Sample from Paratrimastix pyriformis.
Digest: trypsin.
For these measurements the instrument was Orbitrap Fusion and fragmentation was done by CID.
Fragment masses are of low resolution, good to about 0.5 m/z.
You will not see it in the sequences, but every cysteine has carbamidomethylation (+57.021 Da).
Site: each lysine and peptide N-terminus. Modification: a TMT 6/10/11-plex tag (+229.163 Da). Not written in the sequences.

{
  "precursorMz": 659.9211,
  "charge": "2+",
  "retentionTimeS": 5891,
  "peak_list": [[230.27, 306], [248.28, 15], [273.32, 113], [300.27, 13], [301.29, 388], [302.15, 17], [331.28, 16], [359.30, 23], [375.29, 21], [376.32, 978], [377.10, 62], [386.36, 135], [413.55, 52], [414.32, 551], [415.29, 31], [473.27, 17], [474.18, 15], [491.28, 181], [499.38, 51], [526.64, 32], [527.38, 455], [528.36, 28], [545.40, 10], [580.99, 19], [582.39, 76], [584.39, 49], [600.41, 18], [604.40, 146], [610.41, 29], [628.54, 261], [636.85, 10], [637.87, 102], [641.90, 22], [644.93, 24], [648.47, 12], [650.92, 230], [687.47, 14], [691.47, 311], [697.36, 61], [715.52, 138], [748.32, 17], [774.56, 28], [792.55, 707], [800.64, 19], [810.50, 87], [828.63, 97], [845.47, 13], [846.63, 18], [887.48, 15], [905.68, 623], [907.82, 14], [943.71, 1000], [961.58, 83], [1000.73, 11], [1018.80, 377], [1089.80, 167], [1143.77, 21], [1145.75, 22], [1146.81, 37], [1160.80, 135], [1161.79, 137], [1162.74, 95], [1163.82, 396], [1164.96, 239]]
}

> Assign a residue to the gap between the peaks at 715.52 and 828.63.
gap=113.11; residue=leucine or isoleucine (L/I); residue mass=113.08

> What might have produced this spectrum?
  AIITSLDK - almost certain, 99%

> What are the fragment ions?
{"a1": 273.32, "b1": 301.29, "y1-NH3": 359.30, "y1": 376.32, "a2": 386.36, "b2": 414.32, "b2 13C": 415.29, "y2": 491.28, "a3": 499.38, "b3": 527.38, "b3 13C": 528.36, "y3": 604.40, "b4-H2O": 610.41, "b4": 628.54, "prec-H2O++": 650.92, "y4": 691.47, "b5-H2O": 697.36, "b5": 715.52, "y5-H2O": 774.56, "y5": 792.55, "b6-H2O": 810.50, "b6": 828.63, "y6": 905.68, "b7": 943.71, "y7-H2O": 1000.73, "y7": 1018.80}

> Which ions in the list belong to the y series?
y1, y2, y3, y4, y5, y6 and y7.